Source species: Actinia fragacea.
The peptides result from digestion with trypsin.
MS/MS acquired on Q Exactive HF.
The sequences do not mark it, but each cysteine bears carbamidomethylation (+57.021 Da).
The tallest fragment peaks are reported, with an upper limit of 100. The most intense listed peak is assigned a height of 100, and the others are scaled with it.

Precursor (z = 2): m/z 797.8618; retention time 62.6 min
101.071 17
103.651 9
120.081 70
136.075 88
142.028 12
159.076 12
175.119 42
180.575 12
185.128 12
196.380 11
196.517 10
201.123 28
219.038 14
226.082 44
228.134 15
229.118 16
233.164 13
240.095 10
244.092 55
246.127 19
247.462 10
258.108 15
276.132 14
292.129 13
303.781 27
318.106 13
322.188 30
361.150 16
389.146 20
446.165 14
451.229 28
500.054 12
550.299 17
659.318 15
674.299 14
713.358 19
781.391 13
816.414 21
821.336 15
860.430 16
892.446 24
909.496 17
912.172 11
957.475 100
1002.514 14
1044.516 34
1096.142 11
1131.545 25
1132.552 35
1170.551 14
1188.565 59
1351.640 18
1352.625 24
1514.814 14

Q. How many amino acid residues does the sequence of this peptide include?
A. Number of residues: 13.

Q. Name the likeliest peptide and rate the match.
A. ENYGSSPFYVEFR
Probability: 0.99
Competing matches: none

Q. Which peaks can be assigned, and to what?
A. 120.081 [immonium F], 136.075 [immonium Y], 175.119 [y1+], 201.123 [int. VE-CO], 226.082 [b2-H2O+], 229.118 [int. VE], 244.092 [b2+], 322.188 [y2+], 389.146 [b3-H2O+], 446.165 [b4-H2O+], 451.229 [y3+], 550.299 [y4+], 713.358 [y5+], 860.430 [y6+], 957.475 [y7+], 1044.516 [y8+], 1131.545 [y9+], 1132.552 [y9+ isotope], 1170.551 [y10-H2O+], 1188.565 [y10+], 1351.640 [y11+]

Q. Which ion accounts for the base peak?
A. m/z 957.475 represents y7+, namely the last 7 residues (PFYVEFR), charge 1+.

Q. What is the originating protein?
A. Uncharacterized protein LOC116291382 (LOC116291382, A0A6P8HF83, Actinia tenebrosa), residues 93 to 105.

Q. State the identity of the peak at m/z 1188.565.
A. That peak, m/z 1188.565, is y10+: the last 10 residues (GSSPFYVEFR), charge 1+.